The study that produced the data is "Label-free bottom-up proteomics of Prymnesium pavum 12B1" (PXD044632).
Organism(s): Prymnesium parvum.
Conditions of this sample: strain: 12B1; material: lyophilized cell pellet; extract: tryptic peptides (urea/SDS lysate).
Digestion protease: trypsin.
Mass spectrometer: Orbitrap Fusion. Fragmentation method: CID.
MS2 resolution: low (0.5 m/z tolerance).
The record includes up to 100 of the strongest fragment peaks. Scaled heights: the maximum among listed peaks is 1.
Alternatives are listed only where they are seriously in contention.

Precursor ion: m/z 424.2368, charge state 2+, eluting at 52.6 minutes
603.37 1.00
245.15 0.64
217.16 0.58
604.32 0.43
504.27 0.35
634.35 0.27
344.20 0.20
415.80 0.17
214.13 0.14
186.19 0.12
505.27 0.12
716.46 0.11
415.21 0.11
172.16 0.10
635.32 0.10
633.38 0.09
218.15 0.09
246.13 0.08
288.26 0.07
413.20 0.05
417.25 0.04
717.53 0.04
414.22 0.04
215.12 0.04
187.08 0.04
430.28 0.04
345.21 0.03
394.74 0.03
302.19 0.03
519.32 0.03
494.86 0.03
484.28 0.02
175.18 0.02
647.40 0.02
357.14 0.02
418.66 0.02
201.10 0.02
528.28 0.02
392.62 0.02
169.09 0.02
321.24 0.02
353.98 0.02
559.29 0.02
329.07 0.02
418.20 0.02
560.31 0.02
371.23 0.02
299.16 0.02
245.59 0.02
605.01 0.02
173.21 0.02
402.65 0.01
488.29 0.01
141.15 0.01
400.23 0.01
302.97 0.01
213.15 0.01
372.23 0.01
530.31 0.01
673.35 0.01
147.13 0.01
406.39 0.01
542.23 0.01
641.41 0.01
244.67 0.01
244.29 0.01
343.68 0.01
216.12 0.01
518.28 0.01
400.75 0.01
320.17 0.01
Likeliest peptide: MLVSEIR
Confidence: 0.98
Lower-ranked matches: -
Molecular formula: C36H66N10O11S
Monoisotopic mass: 846.4633 Da
Bond coverage: 6 of 6
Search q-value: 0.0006
Neutral mass: 846.459 Da
Assignments:
y1+	175.18
a2+	217.16
b2+	245.15
y2+	288.26
y5++	302.19
b3+	344.20
b4-H2O+	413.20
precursor-H2O++	415.21
y3+	417.25
y4+	504.27
y4+ isotope	505.27
y5+	603.37
y5+ isotope	604.32
y6+	716.46
y6+ isotope	717.53